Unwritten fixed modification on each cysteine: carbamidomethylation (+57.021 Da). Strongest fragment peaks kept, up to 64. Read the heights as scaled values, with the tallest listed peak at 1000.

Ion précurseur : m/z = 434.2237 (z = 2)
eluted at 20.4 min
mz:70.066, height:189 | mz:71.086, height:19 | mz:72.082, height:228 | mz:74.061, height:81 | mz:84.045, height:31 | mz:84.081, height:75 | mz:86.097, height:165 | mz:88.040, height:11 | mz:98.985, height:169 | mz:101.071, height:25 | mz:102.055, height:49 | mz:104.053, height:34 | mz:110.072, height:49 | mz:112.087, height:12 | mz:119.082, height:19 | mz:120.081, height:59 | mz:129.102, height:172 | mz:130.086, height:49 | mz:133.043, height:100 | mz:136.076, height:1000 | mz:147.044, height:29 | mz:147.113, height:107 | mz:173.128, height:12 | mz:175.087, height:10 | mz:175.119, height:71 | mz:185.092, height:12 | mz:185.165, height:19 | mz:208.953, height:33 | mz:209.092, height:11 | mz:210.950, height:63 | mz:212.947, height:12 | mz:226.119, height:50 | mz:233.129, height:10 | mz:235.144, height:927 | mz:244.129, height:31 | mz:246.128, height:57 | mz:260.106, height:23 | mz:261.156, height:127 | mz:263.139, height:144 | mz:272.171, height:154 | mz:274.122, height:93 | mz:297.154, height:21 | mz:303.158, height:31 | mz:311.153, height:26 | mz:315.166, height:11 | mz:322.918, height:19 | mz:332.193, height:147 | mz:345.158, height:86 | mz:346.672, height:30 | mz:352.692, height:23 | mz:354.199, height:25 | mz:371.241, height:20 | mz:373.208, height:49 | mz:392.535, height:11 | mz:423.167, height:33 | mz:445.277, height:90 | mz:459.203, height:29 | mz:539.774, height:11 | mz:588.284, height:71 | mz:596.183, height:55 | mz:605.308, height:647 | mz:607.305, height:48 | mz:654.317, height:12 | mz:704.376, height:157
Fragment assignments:
- y1 +K, 147.113
- y2 +N, 261.156
- y3 +A, 332.193
- y4 +L, 445.277
- y5 +C, 605.308
- y5++, 303.158
- y6 +V, 704.376
- y6++, 352.692
- b2 +YV, 263.139
- b3 +C, 423.167
- y1-H2O, 129.102
- y1-NH3, 130.086
- y2-NH3, 244.129
- y3-NH3, 315.166
- y5-NH3, 588.284
- a2, 235.144
- CL-CO internal, 246.128
- VC internal, 260.106
- CL internal, 274.122
- CLA internal, 345.158
- CLAN internal, 459.203
- imm V, 72.082
- imm K-NH3, 84.081
- imm L/I, 86.097
- imm C(cam), 133.043
- imm Y, 136.076
Sequence: YVCLANK (confident, 99%)
Calculated monoisotopic mass: 866.4320 Da
Explained intensity: 75%
Order not fixed by the main ion series: none

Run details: The biological source of the sample is Homo sapiens. His10-SUMO-2 conjugates purified in one step under denaturing conditions, digested, and analysed by label-free LC-MS/MS on a Q Exactive. Digest: trypsin. For these spectra the fragmentation method was HCD.